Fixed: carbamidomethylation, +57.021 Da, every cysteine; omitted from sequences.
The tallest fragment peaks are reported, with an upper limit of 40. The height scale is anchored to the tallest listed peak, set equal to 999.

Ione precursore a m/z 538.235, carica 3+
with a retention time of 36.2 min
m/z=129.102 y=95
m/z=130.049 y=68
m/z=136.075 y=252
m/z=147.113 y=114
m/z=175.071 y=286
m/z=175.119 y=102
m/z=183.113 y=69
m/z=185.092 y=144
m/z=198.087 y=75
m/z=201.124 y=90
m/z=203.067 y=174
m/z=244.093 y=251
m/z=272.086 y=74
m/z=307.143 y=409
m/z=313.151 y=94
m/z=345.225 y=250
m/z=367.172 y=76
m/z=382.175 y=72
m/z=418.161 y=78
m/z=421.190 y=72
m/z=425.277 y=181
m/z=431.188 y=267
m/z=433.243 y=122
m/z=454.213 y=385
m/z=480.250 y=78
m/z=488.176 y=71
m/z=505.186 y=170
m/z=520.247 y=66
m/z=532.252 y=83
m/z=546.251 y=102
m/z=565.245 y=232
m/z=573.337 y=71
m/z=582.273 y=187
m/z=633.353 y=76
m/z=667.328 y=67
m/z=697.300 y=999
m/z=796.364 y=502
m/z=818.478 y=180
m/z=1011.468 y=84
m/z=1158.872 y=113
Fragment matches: 147.113 is y1; 307.143 is y2; 454.213 is y3; 582.273 is y4; 697.300 is y5; 796.364 is y6; 1011.468 is y8; 203.067 is b2; 418.161 is b4; 505.186 is b5; 129.102 is y1-H2O; 565.245 is y4-NH3; 546.251 is y9-NH3^2+; 272.086 is b3-H2O; 175.071 is a2; 185.092 is internal SP; 244.093 is internal DQ; 313.151 is internal QSP
First choice: DSSQSPSQVDQFCK [99%]
Calculated mass: 1611.6835 Da; Share of listed intensity explained: 64%; Bond coverage: 10 of 13; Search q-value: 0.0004; Protein's organism: Homo sapiens; Residues the ladder does not order: D1-S2, S3-Q4, S7-Q8

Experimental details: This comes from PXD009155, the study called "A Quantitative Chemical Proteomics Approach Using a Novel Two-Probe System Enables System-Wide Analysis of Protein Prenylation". Species listed for the study: Homo sapiens and Mus musculus. enzyme=trypsin. The peptides were measured on Q Exactive.